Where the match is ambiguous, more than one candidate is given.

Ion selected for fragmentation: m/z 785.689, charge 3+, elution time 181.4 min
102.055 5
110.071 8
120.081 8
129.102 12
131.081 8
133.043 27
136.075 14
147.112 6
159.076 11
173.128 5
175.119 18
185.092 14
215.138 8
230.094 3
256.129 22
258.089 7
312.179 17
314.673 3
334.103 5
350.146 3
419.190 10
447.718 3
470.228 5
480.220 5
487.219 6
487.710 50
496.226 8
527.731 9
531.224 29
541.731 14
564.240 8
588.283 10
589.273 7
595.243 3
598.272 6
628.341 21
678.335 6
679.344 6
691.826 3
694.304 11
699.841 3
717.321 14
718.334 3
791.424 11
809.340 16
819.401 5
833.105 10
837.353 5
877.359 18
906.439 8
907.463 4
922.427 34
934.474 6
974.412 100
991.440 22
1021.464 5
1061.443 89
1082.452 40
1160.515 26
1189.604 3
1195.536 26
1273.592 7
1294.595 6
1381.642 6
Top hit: SASPHDVDLC(+57.02)LVSPC(+57.02)EFEHR
Estimated probability: 99%
Modifications: carbamidomethylation on C10 and carbamidomethylation on C15
Calculated mass: 2354.0420 Da
Explained intensity: 76%
Bond coverage: 15 of 19
Protein's organism: Homo sapiens
Order not fixed by the main ion series: S1-A2, S3-H5, F17-E18
Ion assignments: 974.412: y7; 1061.443: y8; 487.710: y7^2+; 1082.452: b10; 922.427: b9; 531.224: y8^2+; 133.043: immonium C(cam); 1160.515: y9; 1195.536: b11; 256.129: int. ASP; 877.359: y6; 175.119: y1; 312.179: y2; 809.340: b8; 541.731: b10^2+; 717.321: y5; 185.092: int. SP; 694.304: b7; 159.076: b2; 588.283: y4; 120.081: immonium F; 110.071: immonium H; 131.081: a2; 564.240: int. PHDVD; 589.273: b11-H2O^2+; 258.089: int. PC(+57.02); 1273.592: y10; 598.272: b11^2+; 1294.595: b12; 1381.642: b13; 102.055: immonium E; 480.220: b5; 595.243: b6; 350.146: int. PHD; 230.094: int. PC(+57.02)-CO

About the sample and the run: Sample species: Homo sapiens. Tryptic peptide digest (20 ug), online 2D-RP/RPLC with first-dimension fractions concatenated or not, 10 fractions alternating between two trap/analytical columns, 360 min gradients, Q Exactive LC-MS/MS. The sample: fraction: 03. The digesting enzyme was trypsin. The technique used to fragment the peptides was HCD.